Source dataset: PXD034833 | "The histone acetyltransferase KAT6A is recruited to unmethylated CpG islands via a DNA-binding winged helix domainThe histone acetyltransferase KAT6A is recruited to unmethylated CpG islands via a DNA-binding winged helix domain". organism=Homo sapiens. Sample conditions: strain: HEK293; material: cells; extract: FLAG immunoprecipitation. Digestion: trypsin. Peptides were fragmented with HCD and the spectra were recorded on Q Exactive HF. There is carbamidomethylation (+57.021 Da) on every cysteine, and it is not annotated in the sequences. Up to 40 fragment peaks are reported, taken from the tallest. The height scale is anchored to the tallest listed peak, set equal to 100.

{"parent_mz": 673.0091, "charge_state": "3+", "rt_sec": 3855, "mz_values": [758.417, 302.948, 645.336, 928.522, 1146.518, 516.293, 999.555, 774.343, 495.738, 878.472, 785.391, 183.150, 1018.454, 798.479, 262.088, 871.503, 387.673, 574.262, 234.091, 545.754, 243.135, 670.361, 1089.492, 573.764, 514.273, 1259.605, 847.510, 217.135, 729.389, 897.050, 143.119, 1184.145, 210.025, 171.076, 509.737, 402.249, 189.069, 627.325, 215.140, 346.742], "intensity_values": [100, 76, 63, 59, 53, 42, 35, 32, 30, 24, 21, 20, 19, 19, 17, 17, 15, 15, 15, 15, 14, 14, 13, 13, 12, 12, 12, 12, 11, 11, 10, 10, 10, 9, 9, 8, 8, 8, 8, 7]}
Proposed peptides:
  CTPRVCPFAGILENGAVR 99%
Modified residues: only the fixed ones | Molecular formula: C86H141N27O25S2 | Calculated monoisotopic mass: 2016.0033 Da | Mass error: +1.1 ppm | Cleavages seen: 9 of 17 | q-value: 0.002 | Taxon: Homo sapiens | Neutral mass: 2016.005 Da | Residues whose order the peaks leave open: C1-T2, P3-C6, P7-F8, G15-R18
Explained peaks: 215.140 internal LE-CO, 234.091 a(2)+, 243.135 internal LE, 262.088 b(2)+, 387.673 b(6)++, 402.249 y(4)+, 509.737 b(8)++, 516.293 y(5)+, 573.764 b(10)++, 574.262 b(10)++ iso1, 627.325 y(6)-H2O+, 645.336 y(6)+, 758.417 y(7)+, 774.343 b(6)+, 871.503 y(8)+, 878.472 y(16)++, 928.522 y(9)+, 999.555 y(10)+, 1018.454 b(8)+, 1089.492 b(9)+, 1146.518 b(10)+, 1259.605 b(11)+